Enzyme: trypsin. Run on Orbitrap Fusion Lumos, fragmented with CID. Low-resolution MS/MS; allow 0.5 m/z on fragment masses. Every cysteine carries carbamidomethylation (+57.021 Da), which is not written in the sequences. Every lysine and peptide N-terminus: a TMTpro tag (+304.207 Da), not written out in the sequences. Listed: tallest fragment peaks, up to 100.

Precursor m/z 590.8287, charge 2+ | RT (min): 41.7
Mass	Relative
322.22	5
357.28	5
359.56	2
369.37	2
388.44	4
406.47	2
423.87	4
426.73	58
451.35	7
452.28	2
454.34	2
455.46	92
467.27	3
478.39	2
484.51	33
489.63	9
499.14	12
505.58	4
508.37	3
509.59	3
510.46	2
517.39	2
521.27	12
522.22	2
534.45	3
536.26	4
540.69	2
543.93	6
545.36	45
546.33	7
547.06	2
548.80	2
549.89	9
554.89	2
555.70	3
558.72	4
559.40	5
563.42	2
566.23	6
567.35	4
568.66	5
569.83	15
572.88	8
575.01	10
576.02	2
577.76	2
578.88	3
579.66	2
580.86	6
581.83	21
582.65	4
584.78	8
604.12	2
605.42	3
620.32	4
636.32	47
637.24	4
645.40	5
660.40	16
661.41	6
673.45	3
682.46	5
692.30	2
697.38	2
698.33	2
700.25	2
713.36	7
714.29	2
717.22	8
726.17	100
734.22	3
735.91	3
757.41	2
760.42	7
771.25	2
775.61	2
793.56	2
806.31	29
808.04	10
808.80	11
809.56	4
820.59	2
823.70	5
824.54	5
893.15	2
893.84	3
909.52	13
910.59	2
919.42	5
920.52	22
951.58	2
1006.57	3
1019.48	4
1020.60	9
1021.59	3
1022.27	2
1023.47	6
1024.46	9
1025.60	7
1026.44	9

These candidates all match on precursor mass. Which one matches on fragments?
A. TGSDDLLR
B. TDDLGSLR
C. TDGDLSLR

The answer is TDDLGSLR, option B. Matched fragment ions of the b and y series: 7 for A, 10 for B and 8 for C.

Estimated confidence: 95%
Peak labels:
  636.32 b3
  545.36 y5
  806.31 b5
  581.83 precursor-18(2+)
  660.40 y6
  521.27 b2
  546.33 y5+i
  661.41 y6+i
  637.24 b3+i
  1006.57 b7
  522.22 b2+i
  757.41 y7-18